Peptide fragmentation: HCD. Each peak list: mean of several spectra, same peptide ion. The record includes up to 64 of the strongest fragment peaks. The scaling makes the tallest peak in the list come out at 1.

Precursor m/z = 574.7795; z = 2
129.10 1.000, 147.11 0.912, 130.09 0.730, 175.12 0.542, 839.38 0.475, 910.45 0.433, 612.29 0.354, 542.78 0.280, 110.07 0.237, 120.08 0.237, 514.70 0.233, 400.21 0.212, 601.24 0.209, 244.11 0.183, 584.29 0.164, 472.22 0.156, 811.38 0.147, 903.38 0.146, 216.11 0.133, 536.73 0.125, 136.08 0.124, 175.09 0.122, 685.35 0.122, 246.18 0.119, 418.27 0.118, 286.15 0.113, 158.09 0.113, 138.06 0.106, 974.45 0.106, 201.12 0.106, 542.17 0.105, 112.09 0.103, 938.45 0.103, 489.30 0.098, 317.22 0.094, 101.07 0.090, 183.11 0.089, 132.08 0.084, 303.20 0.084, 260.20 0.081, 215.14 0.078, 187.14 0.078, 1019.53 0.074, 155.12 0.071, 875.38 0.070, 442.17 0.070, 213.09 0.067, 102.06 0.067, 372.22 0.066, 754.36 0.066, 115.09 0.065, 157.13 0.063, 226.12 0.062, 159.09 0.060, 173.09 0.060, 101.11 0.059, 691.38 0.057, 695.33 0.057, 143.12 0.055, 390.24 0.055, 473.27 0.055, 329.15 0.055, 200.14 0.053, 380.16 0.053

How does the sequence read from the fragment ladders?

The precursor's neutral mass is 1147.544 Da, given m/z 574.7795 and charge 2+.

The y-ion series, read from the C-terminus, with a start of 19.018 (water plus a proton):
y1 147.11: +128.09 = K
y2 246.18: +99.07 = V
y3 303.20: +57.02 = G
y4 390.24: +87.04 = S
End of the y ladder to MH+: 758.31 = a gap of unknown composition

b ions, from the N-terminus, starting at a proton (1.007):
b2 244.11: +243.10 = a gap, perhaps D + K, or D + Q, or E + N, or G + W
b3 400.21: +156.10 = R
b5 612.29: +212.08 = a gap, perhaps D + P
b(n) 903.38: +291.09 = a gap of unknown composition
From: last b ion; to: whole peptide (MH+ - H2O); difference: 227.16 = a gap, perhaps K + V

b 612.29 plus y 390.24 differs from the neutral mass plus two protons by 147.03 = M(+15.99)

Result: [gap 243.10]R[gap 212.08]M(ox)SGVK, incomplete where a mass is shown.

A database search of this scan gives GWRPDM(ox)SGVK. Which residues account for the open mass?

GW weighs 243.101, for the gap of 243.10.
PD weighs 212.080, for the gap of 212.08.
Calculated mass 1147.544 Da; observed 1147.544 Da.

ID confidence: 99%
Identified fragments:
101.11  K immonium
112.09  R-NH3 immonium
129.10  y1-H2O
130.09  y1-NH3
147.11  y1
159.09  W immonium
216.11  a2
244.11  b2
246.18  y2
303.20  y3
372.22  a3
380.16  b6²⁺
390.24  y4
400.21  b3
473.27  y5-CH4SO
542.78  prec-CH4SO²⁺
584.29  a5
612.29  b5
685.35  y7-CH4SO
695.33  b6-CH4SO
839.38  b8-CH4SO
875.38  a8
903.38  b8
938.45  b9-CH4SO